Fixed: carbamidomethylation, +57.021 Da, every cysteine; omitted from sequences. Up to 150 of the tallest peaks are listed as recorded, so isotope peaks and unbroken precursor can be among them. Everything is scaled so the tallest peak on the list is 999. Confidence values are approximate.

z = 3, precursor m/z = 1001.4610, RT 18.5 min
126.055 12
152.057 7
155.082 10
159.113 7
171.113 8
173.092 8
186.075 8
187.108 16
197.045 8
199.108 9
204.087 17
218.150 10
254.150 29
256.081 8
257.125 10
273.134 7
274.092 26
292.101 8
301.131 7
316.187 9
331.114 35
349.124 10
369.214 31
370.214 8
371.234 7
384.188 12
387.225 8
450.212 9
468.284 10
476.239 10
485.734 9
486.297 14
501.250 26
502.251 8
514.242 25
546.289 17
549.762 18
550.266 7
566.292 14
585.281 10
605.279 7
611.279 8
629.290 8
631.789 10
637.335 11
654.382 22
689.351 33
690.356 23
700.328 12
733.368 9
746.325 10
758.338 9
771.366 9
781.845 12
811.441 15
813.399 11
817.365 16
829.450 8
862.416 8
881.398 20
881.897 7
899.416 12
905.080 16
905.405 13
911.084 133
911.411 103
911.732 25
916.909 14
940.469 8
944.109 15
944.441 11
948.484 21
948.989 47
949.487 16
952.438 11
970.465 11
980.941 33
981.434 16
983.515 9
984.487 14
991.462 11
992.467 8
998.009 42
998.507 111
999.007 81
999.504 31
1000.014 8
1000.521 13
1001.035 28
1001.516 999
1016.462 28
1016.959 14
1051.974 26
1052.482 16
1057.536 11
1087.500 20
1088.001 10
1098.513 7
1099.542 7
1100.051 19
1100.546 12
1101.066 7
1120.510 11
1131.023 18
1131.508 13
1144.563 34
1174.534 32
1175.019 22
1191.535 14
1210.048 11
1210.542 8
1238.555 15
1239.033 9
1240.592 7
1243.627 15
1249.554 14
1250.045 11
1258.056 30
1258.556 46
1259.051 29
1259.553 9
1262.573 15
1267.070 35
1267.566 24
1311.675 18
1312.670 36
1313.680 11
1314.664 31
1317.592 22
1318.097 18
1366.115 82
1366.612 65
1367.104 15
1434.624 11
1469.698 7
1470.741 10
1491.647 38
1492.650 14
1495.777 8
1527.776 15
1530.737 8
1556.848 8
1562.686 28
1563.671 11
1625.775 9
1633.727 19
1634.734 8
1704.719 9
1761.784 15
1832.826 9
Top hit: ATVPTGGASSAAAGAAGAAAGGDAAEEEKEEEAK
How sure: 0.99
Mods: none
Theoretical neutral mass: 3001.3748 Da
Share of listed intensity explained: 37%
From protein: Large ribosomal subunit protein P2B (RPP2B, P02400)
Location: 64-97
Labelled peaks:
- b2-H2O, 155.082
- b2, 173.092
- y2, 218.150
- b3-H2O, 254.150
- internal-GAAG, 257.125
- b4, 369.214
- b4 M+1, 370.214
- internal-PTGGA, 384.188
- y4, 476.239
- b7-H2O, 566.292
- y5, 605.279
- y11^2, 631.789
- b8-H2O, 637.335
- y6, 733.368
- y14^2, 746.325
- y15^2, 781.845
- y16^2, 817.365
- y7, 862.416
- y18^2, 881.398
- y18^2 M+1, 881.897
- y31^3, 911.084
- y31^3 M+1, 911.411
- y19^2, 916.909
- y32^3, 944.109
- y32^3 M+1, 944.441
- y20^2, 952.438
- y21^2, 980.941
- y21^2 M+1, 981.434
- y8, 991.462
- y8 M+1, 992.467
- y22^2, 1016.462
- y22^2 M+1, 1016.959
- y23^2, 1051.974
- y23^2 M+1, 1052.482
- y24^2, 1087.500
- y24^2 M+1, 1088.001
- b14, 1099.542
- y9, 1120.510
- y25^2, 1131.023
- y26^2, 1174.534
- y10, 1191.535
- y27^2, 1210.048
- y27^2 M+1, 1210.542
- y28^2, 1238.555
- y29-H2O^2, 1258.056
- y29-H2O^2 M+1, 1258.556
- y29-H2O^2 M+2, 1259.051
- y29-H2O^2 M+3, 1259.553
- y11, 1262.573
- y29^2, 1267.070
- y29^2 M+1, 1267.566
- y30^2, 1317.592
- y30^2 M+1, 1318.097
- y31^2, 1366.115
- y31^2 M+1, 1366.612
- y31^2 M+2, 1367.104
- y13, 1434.624
- y14, 1491.647
- y14 M+1, 1492.650
- y15, 1562.686
- b22, 1625.775
- y16, 1633.727
- y16 M+1, 1634.734
- y18, 1761.784
- y19, 1832.826

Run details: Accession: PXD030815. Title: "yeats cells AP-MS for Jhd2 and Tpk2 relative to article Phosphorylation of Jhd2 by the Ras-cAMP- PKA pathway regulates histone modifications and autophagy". Organism: Saccharomyces cerevisiae. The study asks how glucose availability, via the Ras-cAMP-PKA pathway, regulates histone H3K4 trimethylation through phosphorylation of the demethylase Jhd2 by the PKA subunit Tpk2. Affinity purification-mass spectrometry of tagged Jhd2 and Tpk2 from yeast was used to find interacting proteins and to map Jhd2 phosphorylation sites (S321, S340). Sample conditions: material: affinity-purified protein complexes from cell lysate; medium: YPD rich medium; time: grown to OD600 1.0; extract: anti-FLAG or IgG bead affinity purification, on-bead trypsin digest. The proteins had been digested by trypsin. Data were collected with HCD fragmentation on Q Exactive HF.